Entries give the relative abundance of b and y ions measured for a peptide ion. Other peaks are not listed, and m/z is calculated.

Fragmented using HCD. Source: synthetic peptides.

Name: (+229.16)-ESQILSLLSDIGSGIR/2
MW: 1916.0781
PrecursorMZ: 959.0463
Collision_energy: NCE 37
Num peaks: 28
175.119 220 y1+
288.203 20 y2+
345.224 40 y3+
359.213 340 b1+
432.257 30 y4+
446.245 180 b2+
489.278 100 y5+
574.303 569 b3+
602.362 999 y6+
687.387 430 b4+
717.389 60 y7+
800.472 330 b5+
804.421 120 y8+
887.504 270 b6+
917.505 140 y9+
1000.588 170 b7+
1030.589 110 y10+
1113.672 120 b8+
1117.621 290 y11+
1200.704 40 b9+
1230.705 330 y12+
1315.731 260 b10+
1343.789 140 y13+
1428.815 30 b11+
1471.848 70 y14+
1485.836 20 b12+
1558.880 210 y15+
1629.890 20 b14+

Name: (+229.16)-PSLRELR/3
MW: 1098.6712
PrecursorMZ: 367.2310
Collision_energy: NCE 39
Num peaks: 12
175.119 959 y1+
287.177 20 y4++
288.203 949 y2+
327.223 30 b1+
342.224 390 b4++
343.719 70 y5++
387.235 80 y6++
406.745 300 b5++
414.255 999 b2+
417.246 450 y3+
527.339 160 b3+
773.463 20 y6+

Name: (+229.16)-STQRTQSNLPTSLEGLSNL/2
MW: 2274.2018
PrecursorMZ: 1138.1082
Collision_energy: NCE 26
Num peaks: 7
886.971 833 b14++
915.481 500 b15++
972.023 999 b16++
1015.539 500 b17++
1030.542 500 y10+
1072.561 666 b18++
1245.675 500 b9+

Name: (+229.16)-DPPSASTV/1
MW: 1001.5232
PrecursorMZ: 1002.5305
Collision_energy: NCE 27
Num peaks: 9
345.197 470 b1+
442.250 60 b2+
539.303 10 b3+
561.288 30 y6+
626.335 50 b4+
658.341 999 y7+
697.372 110 b5+
784.404 70 b6+
885.452 70 b7+

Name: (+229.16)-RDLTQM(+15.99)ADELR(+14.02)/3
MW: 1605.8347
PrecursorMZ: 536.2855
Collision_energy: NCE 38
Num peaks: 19
189.135 999 y1+
193.639 50 b1++
251.153 430 b2++
302.219 969 y2+
307.695 50 b3++
358.219 100 b4++
422.248 240 b5++
431.261 380 y3+
495.766 90 b6++
501.298 100 b2+
531.284 240 b7++
546.288 280 y4+
588.798 220 b8++
617.325 460 y5+
653.319 200 b9++
709.861 70 b10++
715.430 60 b4+
764.361 50 y6+
843.489 30 b5+

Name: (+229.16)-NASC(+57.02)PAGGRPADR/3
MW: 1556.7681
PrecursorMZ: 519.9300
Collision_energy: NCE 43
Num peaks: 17
175.119 999 y1+
229.622 40 y4++
290.146 60 y2+
344.213 340 b1+
361.183 50 y3+
415.250 420 b2+
448.738 140 y9++
458.236 490 y4+
502.282 549 b3+
528.754 50 y10++
550.777 30 b9++
607.788 90 y12++
662.313 440 b4+
692.335 160 b12++
830.403 40 b6+
896.470 30 y9+
944.446 30 b8+

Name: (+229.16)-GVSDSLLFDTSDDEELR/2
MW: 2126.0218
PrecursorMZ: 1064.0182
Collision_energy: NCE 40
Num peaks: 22
175.119 689 y1+
287.192 669 b1+
288.203 789 y2+
386.260 280 b2+
417.246 240 y3+
473.292 160 b3+
546.288 769 y4+
588.319 999 b4+
661.315 629 y5+
675.351 679 b5+
776.342 40 y6+
788.435 639 b6+
863.374 90 y7+
901.519 380 b7+
964.422 689 y8+
1048.588 100 b8+
1079.449 80 y9+
1163.615 160 b9+
1226.517 80 y10+
1339.601 90 y11+
1452.685 40 y12+
1539.717 190 y13+

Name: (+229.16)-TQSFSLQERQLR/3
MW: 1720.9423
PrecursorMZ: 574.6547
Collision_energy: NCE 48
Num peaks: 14
175.119 999 y1+
286.685 90 y4++
288.203 190 y2+
331.218 490 b1+
416.262 280 y3+
459.276 799 b2+
471.778 20 y7++
515.294 40 y8++
546.308 929 b3+
572.363 30 y4+
632.344 50 y10++
693.377 260 b4+
780.409 260 b5+
893.493 30 b6+

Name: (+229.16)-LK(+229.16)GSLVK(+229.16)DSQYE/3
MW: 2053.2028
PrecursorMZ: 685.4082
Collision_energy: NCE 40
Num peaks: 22
148.060 393 y1+
311.124 575 y2+
343.254 757 b1+
350.760 393 b2++
379.270 242 b3++
422.786 999 b4++
479.328 908 b5++
528.863 545 b6++
700.512 182 b2+
707.492 121 b7++
757.534 61 b3+
765.005 393 b8++
808.521 182 b9++
844.566 212 b4+
856.485 182 y11++
872.550 242 b10++
957.650 272 b5+
998.499 272 y6+
1056.718 212 b6+
1097.568 121 y7+
1210.652 30 y8+
1354.705 91 y10+

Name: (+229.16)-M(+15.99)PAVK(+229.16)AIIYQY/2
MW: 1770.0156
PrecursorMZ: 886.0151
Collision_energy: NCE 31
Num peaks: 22
182.081 40 y1+
310.140 110 y2+
377.206 679 b1+
473.203 80 y3+
501.315 100 b5++
536.833 250 b6++
545.295 50 b3+
593.375 909 b7++
644.364 90 b4+
649.917 999 b8++
697.916 80 y10++
731.449 659 b9++
795.478 729 b10++
1001.622 60 b5+
1072.659 60 b6+
1127.666 210 y7+
1185.743 110 b7+
1226.735 60 y8+
1297.772 60 y9+
1298.827 90 b8+
1394.824 709 y10+
1461.890 50 b9+

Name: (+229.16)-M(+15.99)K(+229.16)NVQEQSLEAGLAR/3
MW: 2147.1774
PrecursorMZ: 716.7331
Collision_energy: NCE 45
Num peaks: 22
175.119 999 y1+
246.156 160 y2+
359.240 60 y3+
377.206 20 b1+
416.262 190 y4+
424.757 70 b3++
474.291 40 b4++
487.299 819 y5+
538.320 60 b5++
602.842 60 b6++
616.341 250 y6+
666.871 70 b7++
710.387 50 b8++
729.425 260 y7+
816.457 360 y8+
831.450 30 b10++
886.497 100 y14++
944.516 330 y9+
1073.559 280 y10+
1201.617 230 y11+
1300.686 120 y12+
1414.729 90 y13+

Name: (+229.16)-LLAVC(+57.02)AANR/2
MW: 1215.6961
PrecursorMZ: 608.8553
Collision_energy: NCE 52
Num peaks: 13
175.119 559 y1+
289.162 50 y2+
343.254 749 b1+
360.199 40 y3+
431.236 60 y4+
456.338 709 b2+
527.375 999 b3+
591.267 50 y5+
626.444 280 b4+
690.335 30 y6+
761.372 30 y7+
786.474 60 b5+
874.456 20 y8+

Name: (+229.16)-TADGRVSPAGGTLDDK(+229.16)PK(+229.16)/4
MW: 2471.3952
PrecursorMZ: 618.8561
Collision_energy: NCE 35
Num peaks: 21
331.218 80 b1+
365.706 200 b5++
376.276 160 y1+
402.255 80 b2+
415.797 999 y3++
458.756 80 b7++
473.310 719 y4++
517.282 879 b3+
519.640 40 y11+++
530.824 80 y5++
587.366 40 y6++
652.714 959 y15+++
666.400 40 y8++
667.365 120 b16+++
694.911 160 y9++
714.735 40 y17+++
730.430 120 y10++
764.402 440 b14++
778.956 280 y11++
821.915 599 b15++
872.006 80 y13++

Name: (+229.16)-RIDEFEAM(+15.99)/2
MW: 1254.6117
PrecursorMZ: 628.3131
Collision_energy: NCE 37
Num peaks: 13
166.053 440 y1+
237.090 180 y2+
372.216 430 b4++
386.271 90 b1+
445.750 280 b5++
499.355 40 b2+
510.272 999 b6++
545.790 290 b7++
614.382 300 b3+
743.425 220 b4+
890.493 140 b5+
1019.536 360 b6+
1090.573 60 b7+